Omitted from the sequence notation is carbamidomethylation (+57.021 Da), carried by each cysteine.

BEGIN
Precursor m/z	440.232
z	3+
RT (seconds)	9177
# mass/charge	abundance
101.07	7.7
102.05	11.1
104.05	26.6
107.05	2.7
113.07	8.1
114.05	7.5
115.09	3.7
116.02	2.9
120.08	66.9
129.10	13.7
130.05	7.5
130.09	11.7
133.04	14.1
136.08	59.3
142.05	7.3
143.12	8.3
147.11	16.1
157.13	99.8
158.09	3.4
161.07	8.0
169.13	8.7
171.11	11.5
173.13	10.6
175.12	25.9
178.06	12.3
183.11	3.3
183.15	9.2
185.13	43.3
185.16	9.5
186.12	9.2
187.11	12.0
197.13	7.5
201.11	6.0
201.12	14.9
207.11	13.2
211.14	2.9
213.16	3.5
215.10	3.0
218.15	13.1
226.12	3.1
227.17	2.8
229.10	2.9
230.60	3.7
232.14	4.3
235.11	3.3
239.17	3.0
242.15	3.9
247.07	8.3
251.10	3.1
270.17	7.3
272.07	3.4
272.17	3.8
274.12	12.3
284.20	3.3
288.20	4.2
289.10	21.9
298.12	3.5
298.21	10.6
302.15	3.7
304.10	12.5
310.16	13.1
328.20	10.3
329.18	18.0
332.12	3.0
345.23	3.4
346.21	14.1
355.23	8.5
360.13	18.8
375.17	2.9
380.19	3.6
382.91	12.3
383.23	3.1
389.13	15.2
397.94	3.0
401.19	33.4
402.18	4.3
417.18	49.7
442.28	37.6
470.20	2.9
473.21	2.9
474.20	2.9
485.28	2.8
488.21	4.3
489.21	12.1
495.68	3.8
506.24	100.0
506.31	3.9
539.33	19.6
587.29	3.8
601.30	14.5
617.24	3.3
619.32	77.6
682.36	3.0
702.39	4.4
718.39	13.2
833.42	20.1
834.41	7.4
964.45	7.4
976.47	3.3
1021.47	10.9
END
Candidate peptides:
#1 AILGMDVLCQAK (99%)
PTMs: only the fixed ones; Molecular formula: C56H99N15O17S2; Calculated monoisotopic mass: 1317.6785 Da; Share of listed intensity explained: 60%; Bonds covered: 10 of 11; Observed mass: 1317.674 Da
Peak labels:
* 101.07 = immonium Q
* 104.05 = immonium M
* 129.10 = y1-H2O
* 130.09 = y1-NH3
* 133.04 = immonium C(cam)
* 143.12 = LG-CO internal
* 147.11 = y1
* 157.13 = a2
* 171.11 = LG internal
* 185.13 = b2
* 185.16 = VL-CO internal
* 187.11 = DV-CO internal
* 201.12 = y2-NH3
* 213.16 = VL internal
* 215.10 = DV internal
* 218.15 = y2
* 227.17 = IL internal
* 247.07 = MD internal
* 274.12 = LC internal
* 284.20 = ILG internal
* 289.10 = CQ internal
* 298.21 = b3
* 302.15 = LGM internal
* 304.10 = GMD internal
* 310.16 = y5++
* 328.20 = y3-H2O
* 329.18 = y3-NH3
* 346.21 = y3
* 355.23 = b4
* 360.13 = CQA internal
* 402.18 = LCQ internal
* 417.18 = LGMD internal
* 473.21 = LCQA internal
* 488.21 = DVLC internal
* 489.21 = y4-NH3
* 506.24 = y4
* 601.30 = b6
* 619.32 = y5
* 682.36 = b7-H2O
* 718.39 = y6
* 833.42 = y7
* 964.45 = y8
* 1021.47 = y9

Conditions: The origin of the sample is Homo sapiens. Sample conditions: material: colorectal tissue, microdissected cells (FFPE); clinical group: cancer. The fragments were produced by HCD.